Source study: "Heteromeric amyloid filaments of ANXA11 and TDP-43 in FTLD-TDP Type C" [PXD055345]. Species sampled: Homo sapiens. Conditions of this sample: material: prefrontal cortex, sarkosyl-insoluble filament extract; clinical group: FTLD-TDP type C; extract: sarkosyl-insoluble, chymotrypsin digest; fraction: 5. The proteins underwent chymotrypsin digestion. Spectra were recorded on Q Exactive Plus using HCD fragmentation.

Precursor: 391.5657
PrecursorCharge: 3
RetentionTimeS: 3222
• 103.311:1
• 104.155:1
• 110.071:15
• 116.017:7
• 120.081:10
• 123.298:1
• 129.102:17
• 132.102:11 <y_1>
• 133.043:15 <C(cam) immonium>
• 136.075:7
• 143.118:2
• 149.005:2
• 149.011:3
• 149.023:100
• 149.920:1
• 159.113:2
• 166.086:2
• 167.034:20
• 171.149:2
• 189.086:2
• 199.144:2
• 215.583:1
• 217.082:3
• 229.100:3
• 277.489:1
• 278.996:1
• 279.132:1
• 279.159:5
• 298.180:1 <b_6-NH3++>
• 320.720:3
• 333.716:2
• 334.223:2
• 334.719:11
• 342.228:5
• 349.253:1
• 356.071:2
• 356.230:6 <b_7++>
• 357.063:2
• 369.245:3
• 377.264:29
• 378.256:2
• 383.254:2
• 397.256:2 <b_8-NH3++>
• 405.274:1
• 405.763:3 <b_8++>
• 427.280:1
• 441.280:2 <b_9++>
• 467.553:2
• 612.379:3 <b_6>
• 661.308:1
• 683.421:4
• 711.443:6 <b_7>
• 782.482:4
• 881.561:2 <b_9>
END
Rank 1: KAKGVQVVAC(cam)L (good, 90%)
PTMs: carbamidomethylation on C10
Monoisotopic mass: 1171.6747 Da
Precursor error: +0.5 ppm
Backbone bonds with an ion: 5 of 10
Species: Homo sapiens